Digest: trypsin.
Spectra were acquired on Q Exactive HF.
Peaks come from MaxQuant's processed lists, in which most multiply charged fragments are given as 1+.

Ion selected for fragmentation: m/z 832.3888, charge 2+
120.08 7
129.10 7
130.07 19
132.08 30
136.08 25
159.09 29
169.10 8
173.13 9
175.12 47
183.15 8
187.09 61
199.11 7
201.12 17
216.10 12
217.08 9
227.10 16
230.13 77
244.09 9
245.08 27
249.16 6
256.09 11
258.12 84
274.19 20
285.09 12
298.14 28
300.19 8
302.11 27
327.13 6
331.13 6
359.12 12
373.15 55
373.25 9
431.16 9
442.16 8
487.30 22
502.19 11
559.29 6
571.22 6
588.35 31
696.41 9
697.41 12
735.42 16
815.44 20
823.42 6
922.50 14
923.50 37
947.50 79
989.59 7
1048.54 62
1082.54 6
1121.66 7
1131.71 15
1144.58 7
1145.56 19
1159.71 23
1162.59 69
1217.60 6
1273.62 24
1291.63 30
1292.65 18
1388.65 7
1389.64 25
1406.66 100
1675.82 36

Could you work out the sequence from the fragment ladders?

Since the precursor at m/z 832.3888 has charge 2+, its neutral mass is 1662.763 Da.

y-ion series, C-terminus onward, starting at 19.018 (water plus a proton):
y1 175.12: +156.10 = R
y2 274.19: +99.07 = V
y3 373.25: +99.06 = V
y4 487.30: +114.05 = N
y5 588.35: +101.05 = T
y6 735.42: +147.07 = F
y8 947.50: +212.08 = perhaps D + P (order unknown)
y9 1048.54: +101.04 = T
y10 1162.59: +114.05 = N
y11 1291.63: +129.04 = E
y12 1406.66: +115.03 = D
Last y ion to whole peptide (MH+): 257.11 = perhaps A + W, or E + Q (order unknown)

b series from the N-terminal end, starting value H+ (1.007):
b2 258.12: +257.11 = perhaps A + W, or E + Q (order unknown)
b3 373.15: +115.03 = D
b4 502.19: +129.04 = E

Sequence with mass gaps: [257.11]DENT[212.08]FTNVVR.

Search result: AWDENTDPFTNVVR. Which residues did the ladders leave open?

AW accounts for the 257.11 gap (calc. 257.116).
DP accounts for the 212.08 gap (calc. 212.080).
The peptide's calculated mass is 1662.764 Da.

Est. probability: 0.99
Ions assigned: 120.08 immonium F; 159.09 immonium W; 175.12 y1; 216.10 internal NT; 217.08 internal TD; 230.13 a2; 244.09 internal EN; 245.08 internal DE; 258.12 b2; 274.19 y2; 302.11 internal WD; 331.13 internal NTD; 359.12 internal DEN; 373.15 b3; 373.25 y3; 431.16 internal WDE; 487.30 y4; 502.19 b4; 559.29 internal PFTNV; 588.35 y5; 735.42 y6; 815.44 y7-NH3; 947.50 y8; 1048.54 y9; 1144.58 y10-H2O; 1145.56 y10-NH3; 1162.59 y10; 1273.62 y11-H2O; 1291.63 y11; 1388.65 y12-H2O; 1389.64 y12-NH3; 1406.66 y12